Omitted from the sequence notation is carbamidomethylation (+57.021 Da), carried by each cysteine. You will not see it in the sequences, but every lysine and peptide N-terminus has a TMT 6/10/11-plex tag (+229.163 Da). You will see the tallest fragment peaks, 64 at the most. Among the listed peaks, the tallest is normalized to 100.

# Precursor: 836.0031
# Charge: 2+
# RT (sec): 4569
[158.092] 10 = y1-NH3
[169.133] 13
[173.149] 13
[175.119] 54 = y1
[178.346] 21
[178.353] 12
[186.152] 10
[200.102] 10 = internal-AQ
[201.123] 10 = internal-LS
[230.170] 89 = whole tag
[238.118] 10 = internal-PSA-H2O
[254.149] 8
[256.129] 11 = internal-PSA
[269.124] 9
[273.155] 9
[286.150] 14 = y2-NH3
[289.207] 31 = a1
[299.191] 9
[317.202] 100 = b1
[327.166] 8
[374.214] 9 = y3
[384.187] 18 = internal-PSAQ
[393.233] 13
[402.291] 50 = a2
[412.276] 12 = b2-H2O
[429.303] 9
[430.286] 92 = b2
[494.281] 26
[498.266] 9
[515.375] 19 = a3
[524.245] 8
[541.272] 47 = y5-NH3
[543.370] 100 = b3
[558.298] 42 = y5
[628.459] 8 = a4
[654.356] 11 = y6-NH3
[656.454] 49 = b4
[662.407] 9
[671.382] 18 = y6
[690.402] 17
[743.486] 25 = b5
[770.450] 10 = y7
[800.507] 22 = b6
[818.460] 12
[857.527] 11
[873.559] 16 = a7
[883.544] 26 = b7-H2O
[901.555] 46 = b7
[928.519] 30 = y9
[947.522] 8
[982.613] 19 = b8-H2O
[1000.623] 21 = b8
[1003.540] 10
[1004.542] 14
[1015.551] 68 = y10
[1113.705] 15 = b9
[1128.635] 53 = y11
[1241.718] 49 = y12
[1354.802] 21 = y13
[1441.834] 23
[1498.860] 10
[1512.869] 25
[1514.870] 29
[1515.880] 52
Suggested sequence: SIILSGTVLPSAQR - 0.50; or SILLSGTVLPSAQR - 0.50
These differ only by I and L, which have the same mass.

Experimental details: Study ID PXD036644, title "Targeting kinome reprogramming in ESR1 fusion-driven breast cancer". The study covers Homo sapiens and Mus musculus. Sample details: material: patient-derived xenograft tumor; clinical group: ER-positive breast cancer; fraction: 05. Protease: trypsin. Acquisition: HCD on LTQ Orbitrap.